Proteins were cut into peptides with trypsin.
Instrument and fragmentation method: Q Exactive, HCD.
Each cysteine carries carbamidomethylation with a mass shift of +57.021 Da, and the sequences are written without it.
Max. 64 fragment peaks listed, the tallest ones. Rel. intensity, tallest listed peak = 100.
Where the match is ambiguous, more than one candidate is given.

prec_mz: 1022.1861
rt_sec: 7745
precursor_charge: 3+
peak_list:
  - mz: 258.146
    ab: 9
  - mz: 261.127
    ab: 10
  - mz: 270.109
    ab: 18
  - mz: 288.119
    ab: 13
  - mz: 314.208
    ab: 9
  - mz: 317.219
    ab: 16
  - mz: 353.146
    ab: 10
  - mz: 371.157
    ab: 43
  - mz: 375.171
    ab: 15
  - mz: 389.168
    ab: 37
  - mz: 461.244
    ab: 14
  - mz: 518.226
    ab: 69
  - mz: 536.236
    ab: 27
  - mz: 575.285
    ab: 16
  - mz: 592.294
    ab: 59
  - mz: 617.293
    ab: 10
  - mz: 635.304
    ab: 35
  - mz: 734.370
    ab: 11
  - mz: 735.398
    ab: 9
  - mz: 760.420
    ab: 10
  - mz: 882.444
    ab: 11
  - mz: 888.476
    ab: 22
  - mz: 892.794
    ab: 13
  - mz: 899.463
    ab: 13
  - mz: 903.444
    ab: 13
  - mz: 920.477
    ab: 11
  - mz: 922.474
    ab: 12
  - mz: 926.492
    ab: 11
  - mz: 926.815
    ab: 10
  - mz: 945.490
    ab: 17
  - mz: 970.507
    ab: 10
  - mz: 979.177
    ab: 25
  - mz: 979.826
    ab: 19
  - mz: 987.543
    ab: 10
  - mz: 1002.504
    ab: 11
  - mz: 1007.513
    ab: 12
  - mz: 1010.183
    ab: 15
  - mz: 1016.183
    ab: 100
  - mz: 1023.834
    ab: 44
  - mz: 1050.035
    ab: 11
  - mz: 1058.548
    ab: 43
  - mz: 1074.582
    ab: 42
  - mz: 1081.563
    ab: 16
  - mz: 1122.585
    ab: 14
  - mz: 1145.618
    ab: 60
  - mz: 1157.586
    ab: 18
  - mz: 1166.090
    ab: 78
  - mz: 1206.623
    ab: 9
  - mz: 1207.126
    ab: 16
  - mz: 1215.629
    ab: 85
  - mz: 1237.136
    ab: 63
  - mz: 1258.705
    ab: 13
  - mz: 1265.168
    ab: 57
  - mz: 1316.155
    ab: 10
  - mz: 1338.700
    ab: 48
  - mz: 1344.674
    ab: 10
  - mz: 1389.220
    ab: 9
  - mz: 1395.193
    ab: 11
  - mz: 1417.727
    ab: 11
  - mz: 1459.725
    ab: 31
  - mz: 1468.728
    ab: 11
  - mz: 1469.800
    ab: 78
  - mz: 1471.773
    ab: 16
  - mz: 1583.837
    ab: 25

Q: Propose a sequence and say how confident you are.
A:
#1 [Acetyl]-STGTFVVSQPLNYRGGARVEPVDASGTEK (99%)

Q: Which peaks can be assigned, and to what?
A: y2-H2O+ 258.146, y5++ 261.127, b3-H2O+ 270.109, b3+ 288.119, b4-H2O+ 371.157, b4+ 389.168, b5-H2O+ 518.226, b5+ 536.236, y6+ 592.294, b6-H2O+ 617.293, b6+ 635.304, b7+ 734.370, y9+ 903.444, y27+++ 945.490, y28+++ 979.177, p-H2O+++ 1016.183, y20-NH3++ 1050.035, y20++ 1058.548, b20++ 1081.563, y21++ 1122.585, y22-NH3++ 1157.586, y22++ 1166.090, y23-H2O++ 1206.623, y23-NH3++ 1207.126, y23++ 1215.629, b23++ 1237.136, y24++ 1265.168, b25++ 1316.155, y25++ 1338.700, b26++ 1344.674, y26++ 1389.220, b27++ 1395.193, y27++ 1417.727, b28++ 1459.725
Likely interfering peptide: TVLM[Oxidation]NPNIASVQTNEVGLK (2+), giving b3+ 314.208, y3+ 317.219, b4+ 461.244, b5+ 575.285, y7+ 760.420, y8+ 888.476, b8+ 899.463, b9+ 970.507, y9+ 987.543, y10+ 1074.582, y11+ 1145.618, y12+ 1258.705, y14+ 1469.800, y15+ 1583.837